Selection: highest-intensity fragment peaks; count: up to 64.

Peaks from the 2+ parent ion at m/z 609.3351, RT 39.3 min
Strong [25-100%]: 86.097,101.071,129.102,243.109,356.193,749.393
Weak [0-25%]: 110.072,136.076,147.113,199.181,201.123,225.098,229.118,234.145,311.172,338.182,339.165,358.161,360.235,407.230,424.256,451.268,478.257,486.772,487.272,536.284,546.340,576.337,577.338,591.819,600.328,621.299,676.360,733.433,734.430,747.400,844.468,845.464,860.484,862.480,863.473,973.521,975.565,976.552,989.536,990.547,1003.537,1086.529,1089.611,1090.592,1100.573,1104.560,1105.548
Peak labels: 147.113 (y1), 234.145 (y2), 749.393 (y6), 862.480 (y7), 975.565 (y8), 1089.611 (y9), 243.109 (b2), 356.193 (b3), 536.284 (b9^2), 129.102 (y1-18), 844.468 (y7-18), 225.098 (b2-18), 338.182 (b3-18), 339.165 (b3-17), 451.268 (b4-18), 101.071 (a1), 600.328 (prec-18^2), 86.097 (imm L/I)
ID: QNLIPFRDSK
Match probability: 99%
Molecular formula: C54H88N16O16
Calculated mass: 1216.6564 Da
Precursor mass error: -0.6 ppm
Explained intensity: 62%
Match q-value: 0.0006
Source protein: Kinesin-like protein KIF20A (Kif20a, P97329)
Position in protein: 453-462
Protein's organism: Mus musculus
Order taken from the database: P5-D8

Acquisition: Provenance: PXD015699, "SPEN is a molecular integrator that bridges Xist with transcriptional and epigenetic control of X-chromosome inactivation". Sample source (organism): Mus musculus. Proteins were digested with trypsin. MS/MS on Q Exactive HF-X, fragmentation by HCD.